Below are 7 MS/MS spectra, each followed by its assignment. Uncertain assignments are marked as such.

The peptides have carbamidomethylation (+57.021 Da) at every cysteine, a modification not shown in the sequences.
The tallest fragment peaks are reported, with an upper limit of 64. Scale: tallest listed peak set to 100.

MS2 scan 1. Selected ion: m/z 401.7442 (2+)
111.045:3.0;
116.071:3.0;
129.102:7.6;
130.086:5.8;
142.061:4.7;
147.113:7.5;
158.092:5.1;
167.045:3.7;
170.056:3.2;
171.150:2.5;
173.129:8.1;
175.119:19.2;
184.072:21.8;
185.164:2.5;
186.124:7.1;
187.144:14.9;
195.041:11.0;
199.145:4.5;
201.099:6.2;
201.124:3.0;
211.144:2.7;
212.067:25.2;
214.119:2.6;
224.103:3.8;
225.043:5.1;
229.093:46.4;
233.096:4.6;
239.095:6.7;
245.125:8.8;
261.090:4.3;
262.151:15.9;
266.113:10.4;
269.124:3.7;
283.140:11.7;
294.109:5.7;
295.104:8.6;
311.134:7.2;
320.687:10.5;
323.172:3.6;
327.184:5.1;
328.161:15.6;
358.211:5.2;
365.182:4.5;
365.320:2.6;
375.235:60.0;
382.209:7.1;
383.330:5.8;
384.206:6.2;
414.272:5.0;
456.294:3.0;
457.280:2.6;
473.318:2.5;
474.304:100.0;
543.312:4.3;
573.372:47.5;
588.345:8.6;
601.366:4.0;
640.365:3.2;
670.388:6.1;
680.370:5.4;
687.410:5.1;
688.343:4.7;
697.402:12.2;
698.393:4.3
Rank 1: LTNVISR
ID confidence: strong
Close rivals: none
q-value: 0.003 | Measured neutral mass: 801.474 Da
Ion assignments:
111.045:3.0 ?;
116.071:3.0 ?;
129.102:7.6 ?;
130.086:5.8 ?;
142.061:4.7 ?;
147.113:7.5 ?;
158.092:5.1 y1-NH3;
167.045:3.7 ?;
170.056:3.2 ?;
171.150:2.5 ?;
173.129:8.1 ?;
175.119:19.2 y1;
184.072:21.8 ?;
185.164:2.5 ?;
186.124:7.1 ?;
187.144:14.9 a2;
195.041:11.0 ?;
199.145:4.5 ?;
201.099:6.2 ?;
201.124:3.0 ?;
211.144:2.7 ?;
212.067:25.2 ?;
214.119:2.6 ?;
224.103:3.8 ?;
225.043:5.1 ?;
229.093:46.4 ?;
233.096:4.6 ?;
239.095:6.7 ?;
245.125:8.8 y2-NH3;
261.090:4.3 ?;
262.151:15.9 y2;
266.113:10.4 ?;
269.124:3.7 ?;
283.140:11.7 ?;
294.109:5.7 ?;
295.104:8.6 ?;
311.134:7.2 ?;
320.687:10.5 ?;
323.172:3.6 ?;
327.184:5.1 ?;
328.161:15.6 ?;
358.211:5.2 y3-NH3;
365.182:4.5 ?;
365.320:2.6 ?;
375.235:60.0 y3;
382.209:7.1 ?;
383.330:5.8 ?;
384.206:6.2 ?;
414.272:5.0 ?;
456.294:3.0 y4-H2O;
457.280:2.6 y4-NH3;
473.318:2.5 ?;
474.304:100.0 y4;
543.312:4.3 ?;
573.372:47.5 ?;
588.345:8.6 y5;
601.366:4.0 ?;
640.365:3.2 ?;
670.388:6.1 ?;
680.370:5.4 ?;
687.410:5.1 ?;
688.343:4.7 ?;
697.402:12.2 ?;
698.393:4.3 ?

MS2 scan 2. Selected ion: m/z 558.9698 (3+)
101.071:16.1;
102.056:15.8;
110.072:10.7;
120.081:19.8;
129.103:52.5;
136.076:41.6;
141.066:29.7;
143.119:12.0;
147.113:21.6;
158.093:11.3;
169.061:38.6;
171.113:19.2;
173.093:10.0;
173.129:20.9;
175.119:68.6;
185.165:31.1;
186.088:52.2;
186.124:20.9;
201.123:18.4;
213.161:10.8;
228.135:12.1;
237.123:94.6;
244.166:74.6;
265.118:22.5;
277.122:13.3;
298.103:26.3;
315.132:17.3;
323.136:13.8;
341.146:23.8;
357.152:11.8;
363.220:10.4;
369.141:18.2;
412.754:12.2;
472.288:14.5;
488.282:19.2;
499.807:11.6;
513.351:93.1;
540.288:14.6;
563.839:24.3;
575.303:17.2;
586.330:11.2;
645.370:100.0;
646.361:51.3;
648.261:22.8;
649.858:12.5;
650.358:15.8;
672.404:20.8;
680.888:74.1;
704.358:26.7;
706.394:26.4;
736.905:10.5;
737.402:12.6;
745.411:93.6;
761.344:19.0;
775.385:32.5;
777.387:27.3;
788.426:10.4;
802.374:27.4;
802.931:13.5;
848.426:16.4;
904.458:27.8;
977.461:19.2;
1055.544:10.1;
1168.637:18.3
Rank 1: ANEAYQTLRDPLKR
ID confidence: very strong
Close rivals: none
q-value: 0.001 | Measured neutral mass: 1673.888 Da
Ion assignments:
101.071:16.1 imm. Q;
102.056:15.8 imm. E;
110.072:10.7 ?;
120.081:19.8 ?;
129.103:52.5 ?;
136.076:41.6 imm. Y;
141.066:29.7 ?;
143.119:12.0 ?;
147.113:21.6 ?;
158.093:11.3 a2;
169.061:38.6 b2-NH3;
171.113:19.2 ?;
173.093:10.0 ?;
173.129:20.9 ?;
175.119:68.6 y1;
185.165:31.1 ?;
186.088:52.2 b2;
186.124:20.9 ?;
201.123:18.4 ?;
213.161:10.8 ?;
228.135:12.1 ?;
237.123:94.6 ?;
244.166:74.6 ?;
265.118:22.5 ?;
277.122:13.3 ?;
298.103:26.3 b3-NH3;
315.132:17.3 b3;
323.136:13.8 ?;
341.146:23.8 ?;
357.152:11.8 ?;
363.220:10.4 ?;
369.141:18.2 b4-NH3;
412.754:12.2 ?;
472.288:14.5 ?;
488.282:19.2 ?;
499.807:11.6 y8²⁺;
513.351:93.1 y4;
540.288:14.6 ?;
563.839:24.3 y9²⁺;
575.303:17.2 ?;
586.330:11.2 ?;
645.370:100.0 y10²⁺;
646.361:51.3 ?;
648.261:22.8 ?;
649.858:12.5 ?;
650.358:15.8 ?;
672.404:20.8 ?;
680.888:74.1 y11²⁺;
704.358:26.7 ?;
706.394:26.4 ?;
736.905:10.5 ?;
737.402:12.6 ?;
745.411:93.6 y12²⁺;
761.344:19.0 ?;
775.385:32.5 ?;
777.387:27.3 ?;
788.426:10.4 ?;
802.374:27.4 ?;
802.931:13.5 ?;
848.426:16.4 ?;
904.458:27.8 ?;
977.461:19.2 ?;
1055.544:10.1 ?;
1168.637:18.3 ?

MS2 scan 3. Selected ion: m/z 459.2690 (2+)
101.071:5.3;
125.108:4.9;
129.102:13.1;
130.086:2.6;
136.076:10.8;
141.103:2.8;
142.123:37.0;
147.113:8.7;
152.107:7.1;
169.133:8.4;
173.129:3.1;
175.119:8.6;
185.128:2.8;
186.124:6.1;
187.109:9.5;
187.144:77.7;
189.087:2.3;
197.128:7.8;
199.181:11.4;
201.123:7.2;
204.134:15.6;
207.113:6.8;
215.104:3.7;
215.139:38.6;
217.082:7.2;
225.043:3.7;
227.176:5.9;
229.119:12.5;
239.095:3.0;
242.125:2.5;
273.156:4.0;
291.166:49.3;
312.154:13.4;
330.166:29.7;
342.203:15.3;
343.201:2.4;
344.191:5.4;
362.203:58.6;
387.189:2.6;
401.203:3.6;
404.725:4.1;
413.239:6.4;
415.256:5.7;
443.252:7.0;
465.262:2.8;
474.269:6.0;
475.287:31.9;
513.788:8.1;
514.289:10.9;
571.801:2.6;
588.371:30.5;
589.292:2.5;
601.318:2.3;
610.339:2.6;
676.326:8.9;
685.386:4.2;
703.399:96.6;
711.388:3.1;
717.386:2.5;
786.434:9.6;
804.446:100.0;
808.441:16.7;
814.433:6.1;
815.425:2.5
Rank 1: ITDLIASGK
ID confidence: very strong
Close rivals: none
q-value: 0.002 | Measured neutral mass: 916.523 Da
Ion assignments:
101.071:5.3 ?;
125.108:4.9 ?;
129.102:13.1 y1-H2O;
130.086:2.6 y1-NH3;
136.076:10.8 ?;
141.103:2.8 ?;
142.123:37.0 ?;
147.113:8.7 y1;
152.107:7.1 ?;
169.133:8.4 ?;
173.129:3.1 ?;
175.119:8.6 ?;
185.128:2.8 int(IA);
186.124:6.1 y2-H2O;
187.109:9.5 y2-NH3;
187.144:77.7 a2;
189.087:2.3 int(TD-CO);
197.128:7.8 b2-H2O;
199.181:11.4 int(LI-CO);
201.123:7.2 int(DL-CO);
204.134:15.6 y2;
207.113:6.8 ?;
215.104:3.7 ?;
215.139:38.6 b2;
217.082:7.2 int(TD);
225.043:3.7 ?;
227.176:5.9 int(LI);
229.119:12.5 int(DL);
239.095:3.0 ?;
242.125:2.5 ?;
273.156:4.0 y3-H2O;
291.166:49.3 y3;
312.154:13.4 b3-H2O;
330.166:29.7 b3;
342.203:15.3 int(DLI);
343.201:2.4 y7-H2O²⁺;
344.191:5.4 y4-H2O;
362.203:58.6 y4;
387.189:2.6 ?;
401.203:3.6 ?;
404.725:4.1 ?;
413.239:6.4 int(DLIA);
415.256:5.7 a4;
443.252:7.0 b4;
465.262:2.8 ?;
474.269:6.0 ?;
475.287:31.9 y5;
513.788:8.1 ?;
514.289:10.9 ?;
571.801:2.6 ?;
588.371:30.5 y6;
589.292:2.5 ?;
601.318:2.3 ?;
610.339:2.6 ?;
676.326:8.9 ?;
685.386:4.2 y7-H2O;
703.399:96.6 y7;
711.388:3.1 ?;
717.386:2.5 ?;
786.434:9.6 y8-H2O;
804.446:100.0 y8;
808.441:16.7 ?;
814.433:6.1 ?;
815.425:2.5 ?

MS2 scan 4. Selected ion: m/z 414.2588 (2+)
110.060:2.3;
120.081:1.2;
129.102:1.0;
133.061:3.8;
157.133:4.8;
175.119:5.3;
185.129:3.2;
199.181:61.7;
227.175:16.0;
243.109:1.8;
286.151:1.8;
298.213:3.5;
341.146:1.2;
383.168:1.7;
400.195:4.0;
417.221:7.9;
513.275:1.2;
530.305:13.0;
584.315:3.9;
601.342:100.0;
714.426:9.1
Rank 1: LIALNQR
ID confidence: strong
Close rivals: none
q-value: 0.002 | Measured neutral mass: 826.503 Da
Ion assignments:
110.060:2.3 ?;
120.081:1.2 ?;
129.102:1.0 ?;
133.061:3.8 ?;
157.133:4.8 int(IA-CO);
175.119:5.3 y1;
185.129:3.2 int(IA);
199.181:61.7 a2;
227.175:16.0 b2;
243.109:1.8 int(NQ);
286.151:1.8 y2-NH3;
298.213:3.5 b3;
341.146:1.2 ?;
383.168:1.7 ?;
400.195:4.0 y3-NH3;
417.221:7.9 y3;
513.275:1.2 y4-NH3;
530.305:13.0 y4;
584.315:3.9 y5-NH3;
601.342:100.0 y5;
714.426:9.1 y6

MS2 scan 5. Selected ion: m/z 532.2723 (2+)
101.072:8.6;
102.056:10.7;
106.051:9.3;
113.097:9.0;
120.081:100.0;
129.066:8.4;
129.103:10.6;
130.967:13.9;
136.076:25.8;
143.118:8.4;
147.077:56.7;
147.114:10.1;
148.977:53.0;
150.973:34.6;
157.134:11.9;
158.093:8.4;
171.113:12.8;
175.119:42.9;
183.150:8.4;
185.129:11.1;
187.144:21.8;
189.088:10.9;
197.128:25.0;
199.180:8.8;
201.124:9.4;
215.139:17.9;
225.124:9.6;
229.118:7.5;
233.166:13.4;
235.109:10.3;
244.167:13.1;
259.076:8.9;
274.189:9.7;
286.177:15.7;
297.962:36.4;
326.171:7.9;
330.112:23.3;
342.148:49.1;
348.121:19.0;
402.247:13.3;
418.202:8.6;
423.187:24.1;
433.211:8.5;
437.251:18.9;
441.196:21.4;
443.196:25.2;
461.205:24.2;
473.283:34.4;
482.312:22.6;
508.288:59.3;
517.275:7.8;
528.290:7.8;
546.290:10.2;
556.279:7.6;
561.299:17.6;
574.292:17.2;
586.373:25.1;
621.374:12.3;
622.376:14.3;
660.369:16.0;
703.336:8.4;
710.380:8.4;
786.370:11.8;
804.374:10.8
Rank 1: EM(+15.99)ALIETLGA
ID confidence: strong
Close rivals: none
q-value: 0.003 | Measured neutral mass: 1062.530 Da
Ion assignments:
101.072:8.6 ?;
102.056:10.7 a1;
106.051:9.3 ?;
113.097:9.0 ?;
120.081:100.0 ?;
129.066:8.4 y2-H2O;
129.103:10.6 ?;
130.967:13.9 ?;
136.076:25.8 ?;
143.118:8.4 ?;
147.077:56.7 y2;
147.114:10.1 ?;
148.977:53.0 ?;
150.973:34.6 ?;
157.134:11.9 ?;
158.093:8.4 ?;
171.113:12.8 ?;
175.119:42.9 ?;
183.150:8.4 ?;
185.129:11.1 ?;
187.144:21.8 ?;
189.088:10.9 ?;
197.128:25.0 ?;
199.180:8.8 ?;
201.124:9.4 ?;
215.139:17.9 ?;
225.124:9.6 ?;
229.118:7.5 ?;
233.166:13.4 ?;
235.109:10.3 ?;
244.167:13.1 ?;
259.076:8.9 b2-H2O;
274.189:9.7 ?;
286.177:15.7 ?;
297.962:36.4 ?;
326.171:7.9 ?;
330.112:23.3 b3-H2O;
342.148:49.1 ?;
348.121:19.0 b3;
402.247:13.3 ?;
418.202:8.6 ?;
423.187:24.1 ?;
433.211:8.5 a4;
437.251:18.9 ?;
441.196:21.4 ?;
443.196:25.2 b4-H2O;
461.205:24.2 b4;
473.283:34.4 ?;
482.312:22.6 ?;
508.288:59.3 ?;
517.275:7.8 ?;
528.290:7.8 ?;
546.290:10.2 ?;
556.279:7.6 b5-H2O;
561.299:17.6 ?;
574.292:17.2 b5;
586.373:25.1 ?;
621.374:12.3 ?;
622.376:14.3 ?;
660.369:16.0 ?;
703.336:8.4 b6;
710.380:8.4 ?;
786.370:11.8 b7-H2O;
804.374:10.8 b7

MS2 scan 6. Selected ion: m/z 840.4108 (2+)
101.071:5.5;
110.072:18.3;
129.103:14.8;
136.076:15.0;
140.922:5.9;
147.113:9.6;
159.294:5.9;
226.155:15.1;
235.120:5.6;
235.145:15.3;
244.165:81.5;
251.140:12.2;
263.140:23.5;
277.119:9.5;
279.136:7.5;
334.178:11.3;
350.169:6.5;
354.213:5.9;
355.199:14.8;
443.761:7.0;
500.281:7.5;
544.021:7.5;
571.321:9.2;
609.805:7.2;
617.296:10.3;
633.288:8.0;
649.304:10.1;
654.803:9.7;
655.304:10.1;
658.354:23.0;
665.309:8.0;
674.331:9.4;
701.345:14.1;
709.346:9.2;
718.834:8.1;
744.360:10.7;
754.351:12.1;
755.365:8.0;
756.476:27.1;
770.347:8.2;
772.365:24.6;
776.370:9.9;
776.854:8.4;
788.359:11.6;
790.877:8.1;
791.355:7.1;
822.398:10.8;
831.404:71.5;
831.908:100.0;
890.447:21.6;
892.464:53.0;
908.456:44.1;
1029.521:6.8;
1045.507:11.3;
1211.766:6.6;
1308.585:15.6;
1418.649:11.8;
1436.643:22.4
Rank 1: unidentified
Measured neutral mass: 1678.807 Da

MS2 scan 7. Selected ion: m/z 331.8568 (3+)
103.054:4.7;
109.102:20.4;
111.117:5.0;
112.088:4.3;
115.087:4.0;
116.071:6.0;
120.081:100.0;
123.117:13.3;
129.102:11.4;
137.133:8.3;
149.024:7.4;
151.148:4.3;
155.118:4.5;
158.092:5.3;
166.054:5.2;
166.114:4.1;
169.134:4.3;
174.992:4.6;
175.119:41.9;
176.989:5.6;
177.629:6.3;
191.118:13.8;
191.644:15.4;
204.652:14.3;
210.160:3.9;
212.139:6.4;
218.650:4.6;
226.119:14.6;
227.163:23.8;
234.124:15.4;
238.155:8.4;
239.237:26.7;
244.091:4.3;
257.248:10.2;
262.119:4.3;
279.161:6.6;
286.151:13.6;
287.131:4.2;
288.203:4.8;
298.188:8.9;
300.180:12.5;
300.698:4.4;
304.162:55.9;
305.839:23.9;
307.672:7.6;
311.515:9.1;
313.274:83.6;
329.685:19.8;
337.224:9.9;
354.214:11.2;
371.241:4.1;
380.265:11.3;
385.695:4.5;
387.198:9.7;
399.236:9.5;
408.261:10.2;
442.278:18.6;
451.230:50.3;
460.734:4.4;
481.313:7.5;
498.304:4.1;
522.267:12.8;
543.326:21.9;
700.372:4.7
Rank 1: not identified
Measured neutral mass: 992.549 Da

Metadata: Species listed for the study: Homo sapiens and Burkholderia thailandensis. Protease: trypsin. Run on Q Exactive.